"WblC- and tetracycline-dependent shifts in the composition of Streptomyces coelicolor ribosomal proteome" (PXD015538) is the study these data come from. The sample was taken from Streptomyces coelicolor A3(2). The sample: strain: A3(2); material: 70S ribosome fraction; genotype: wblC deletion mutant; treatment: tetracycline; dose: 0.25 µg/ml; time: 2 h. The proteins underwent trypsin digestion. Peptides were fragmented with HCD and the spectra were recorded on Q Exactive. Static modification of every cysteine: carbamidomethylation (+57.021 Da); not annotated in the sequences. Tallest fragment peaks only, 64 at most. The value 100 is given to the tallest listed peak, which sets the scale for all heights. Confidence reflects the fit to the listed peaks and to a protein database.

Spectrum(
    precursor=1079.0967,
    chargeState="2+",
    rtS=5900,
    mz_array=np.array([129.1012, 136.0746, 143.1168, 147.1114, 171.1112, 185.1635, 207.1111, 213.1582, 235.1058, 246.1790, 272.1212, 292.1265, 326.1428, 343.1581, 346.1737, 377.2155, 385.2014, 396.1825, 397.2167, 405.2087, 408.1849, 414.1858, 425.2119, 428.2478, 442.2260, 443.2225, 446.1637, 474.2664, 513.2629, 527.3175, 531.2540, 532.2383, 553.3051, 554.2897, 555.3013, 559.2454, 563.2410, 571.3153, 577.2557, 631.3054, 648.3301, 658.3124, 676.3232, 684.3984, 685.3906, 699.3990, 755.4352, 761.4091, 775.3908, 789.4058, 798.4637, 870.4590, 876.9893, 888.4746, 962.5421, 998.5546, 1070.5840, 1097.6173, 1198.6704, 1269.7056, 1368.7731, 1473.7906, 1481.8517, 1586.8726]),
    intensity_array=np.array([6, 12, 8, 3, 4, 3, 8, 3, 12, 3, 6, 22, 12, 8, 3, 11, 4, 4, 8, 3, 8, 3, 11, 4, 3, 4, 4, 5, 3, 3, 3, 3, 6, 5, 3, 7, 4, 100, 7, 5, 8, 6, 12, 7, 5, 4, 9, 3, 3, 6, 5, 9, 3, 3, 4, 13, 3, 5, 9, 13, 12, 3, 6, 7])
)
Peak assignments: 147.1114 -> y1 +K, 246.1790 -> y2 +V, 474.2664 -> y5 +GGN, 571.3153 -> y6 +P, 684.3984 -> y7 +I, 755.4352 -> y8 +A, 870.4590 -> y9 +D, 998.5546 -> y10 +K, 1097.6173 -> y11 +V, 1198.6704 -> y12 +T, 1269.7056 -> y13 +A, 1368.7731 -> y14 +V, 1481.8517 -> y15 +I, 876.9893 -> y18 2+ +GDV, 235.1058 -> b2 +YA, 292.1265 -> b3 +G, 405.2087 -> b4 +I, 577.2557 -> b6 +GD, 676.3232 -> b7 +V, 789.4058 -> b8 +I, 888.4746 -> b9 +V, 1473.7906 -> b15, 1586.8726 -> b16 +I, 129.1012 -> y1-H2O, 554.2897 -> y6-NH3, 559.2454 -> b6-H2O, 658.3124 -> b7-H2O, 207.1111 -> a2, 377.2155 -> a4, 648.3301 -> a7, 761.4091 -> a8, 1070.5840 -> precursor-NH3 2+, 143.1168 -> int(GI-CO), 171.1112 -> int(GI), 185.1635 -> int(VI-CO), 213.1582 -> int(VI), 272.1212 -> int(GDV), 326.1428 -> int(PGGN), 343.1581 -> int(GIGD), 425.2119 -> int(PGGNV), 428.2478 -> int(KDAI), 136.0746 -> imm(Y)
Ranked matches:
1) YAGIGDVIVATVKDAIPGGNVK - 99%
Molecular formula: C97H161N25O30
Calculated mass: 2156.1841 Da
Mass error: -2.4 ppm
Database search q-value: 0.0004
Observed mass: 2156.179 Da